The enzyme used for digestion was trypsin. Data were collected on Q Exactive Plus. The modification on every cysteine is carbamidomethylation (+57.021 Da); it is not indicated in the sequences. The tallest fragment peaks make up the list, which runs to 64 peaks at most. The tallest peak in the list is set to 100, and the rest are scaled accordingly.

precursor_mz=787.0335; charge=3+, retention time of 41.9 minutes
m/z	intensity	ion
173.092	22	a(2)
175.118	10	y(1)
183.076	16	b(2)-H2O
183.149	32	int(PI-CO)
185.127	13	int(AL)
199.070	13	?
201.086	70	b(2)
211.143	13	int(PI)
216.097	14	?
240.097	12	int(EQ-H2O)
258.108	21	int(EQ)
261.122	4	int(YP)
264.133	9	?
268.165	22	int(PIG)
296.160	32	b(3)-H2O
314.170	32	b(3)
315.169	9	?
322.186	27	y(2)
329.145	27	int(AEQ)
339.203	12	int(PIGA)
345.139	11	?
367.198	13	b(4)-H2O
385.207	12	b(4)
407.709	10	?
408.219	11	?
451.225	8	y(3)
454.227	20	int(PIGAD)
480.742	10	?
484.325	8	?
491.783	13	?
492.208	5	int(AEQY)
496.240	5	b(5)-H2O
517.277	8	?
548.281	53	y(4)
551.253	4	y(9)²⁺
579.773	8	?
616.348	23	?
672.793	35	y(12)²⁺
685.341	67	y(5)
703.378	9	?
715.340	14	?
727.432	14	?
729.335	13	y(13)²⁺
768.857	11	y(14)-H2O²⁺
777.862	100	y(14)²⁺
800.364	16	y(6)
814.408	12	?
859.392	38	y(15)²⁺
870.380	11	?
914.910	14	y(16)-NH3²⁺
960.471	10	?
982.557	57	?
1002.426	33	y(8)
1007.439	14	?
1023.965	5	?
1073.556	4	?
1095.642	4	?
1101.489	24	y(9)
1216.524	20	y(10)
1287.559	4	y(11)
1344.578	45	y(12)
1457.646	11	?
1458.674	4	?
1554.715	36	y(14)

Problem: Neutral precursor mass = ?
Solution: 2358.079 Da, found by subtracting 1.00728 from the m/z and multiplying the difference by 3.

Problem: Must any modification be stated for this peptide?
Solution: Negative.

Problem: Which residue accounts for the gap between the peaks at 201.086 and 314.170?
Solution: Peak-to-peak difference 113.084; matches leucine or isoleucine (L/I), residue mass 113.084.

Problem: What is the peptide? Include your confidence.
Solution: EALAEQYPIGADVSDDHPEFR
P(correct): 0.99

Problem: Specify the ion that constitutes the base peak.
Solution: Assignment for m/z 777.862: y(14)²⁺, i.e. the last 14 residues (PIGADVSDDHPEFR), charge 2+.

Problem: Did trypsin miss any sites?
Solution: It has none.